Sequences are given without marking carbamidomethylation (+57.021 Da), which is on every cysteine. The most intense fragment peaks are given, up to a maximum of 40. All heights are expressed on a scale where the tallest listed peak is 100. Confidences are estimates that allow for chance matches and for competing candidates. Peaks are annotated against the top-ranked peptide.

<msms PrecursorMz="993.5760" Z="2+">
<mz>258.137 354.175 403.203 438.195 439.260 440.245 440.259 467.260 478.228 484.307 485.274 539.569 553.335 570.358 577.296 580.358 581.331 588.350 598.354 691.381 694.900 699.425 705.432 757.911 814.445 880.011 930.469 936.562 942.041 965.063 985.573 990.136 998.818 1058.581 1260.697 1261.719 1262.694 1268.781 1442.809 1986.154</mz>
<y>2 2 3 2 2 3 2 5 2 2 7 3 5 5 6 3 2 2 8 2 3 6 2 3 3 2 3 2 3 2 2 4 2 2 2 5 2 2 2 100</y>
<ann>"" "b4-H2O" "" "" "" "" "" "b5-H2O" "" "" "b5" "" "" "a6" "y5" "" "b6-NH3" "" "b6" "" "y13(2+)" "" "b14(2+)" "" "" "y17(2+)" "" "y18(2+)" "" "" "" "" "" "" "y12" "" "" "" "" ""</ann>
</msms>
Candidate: NLGSLLKPGGFLVIMDALK, 90%
Modified residues: none; Monoisotopic mass: 1985.1384 Da; Intensity explained: 21%; Protein's organism: Homo sapiens; Observed mass: 1985.137 Da; Order not shown by the fragments: G3-L5, P8-I14, M15-K19

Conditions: Organism(s): Homo sapiens. Protease for the digest: trypsin. MS instrument: timsTOF Pro. Processing: isotope clusters collapsed and converted to charge 1; other peaks left as measured.